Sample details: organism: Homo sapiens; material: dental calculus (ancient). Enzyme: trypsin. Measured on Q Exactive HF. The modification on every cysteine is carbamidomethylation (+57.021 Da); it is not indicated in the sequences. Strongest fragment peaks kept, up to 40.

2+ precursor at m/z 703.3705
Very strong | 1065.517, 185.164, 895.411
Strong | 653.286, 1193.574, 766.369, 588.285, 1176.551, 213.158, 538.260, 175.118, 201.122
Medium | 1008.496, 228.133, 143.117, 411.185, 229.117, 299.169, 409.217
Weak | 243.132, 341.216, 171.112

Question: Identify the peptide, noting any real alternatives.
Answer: IVQGLEIDEFSR, probability 0.99

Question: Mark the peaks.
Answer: 143.117: int. GL-CO, 171.112: int. GL, 175.118: y1, 185.164: a2, 201.122: int. ID-CO, 213.158: b2, 228.133: int. VQ, 229.117: int. ID, 243.132: int. LE, 299.169: int. QGL, 341.216: b3, 409.217: y3, 538.260: y4, 588.285: y10-H2O^2, 653.286: y5, 766.369: y6, 895.411: y7, 1008.496: y8, 1065.517: y9, 1176.551: y10-NH3, 1193.574: y10

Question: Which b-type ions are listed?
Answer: b2 and b3.

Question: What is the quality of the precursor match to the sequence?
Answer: Compared with the calculated m/z (703.3697), the error amounts to +1.1 ppm.

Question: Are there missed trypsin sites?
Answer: None were missed.

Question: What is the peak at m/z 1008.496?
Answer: The peak at m/z 1008.496 belongs to y8, i.e. the last 8 residues (LEIDEFSR), charge 1+.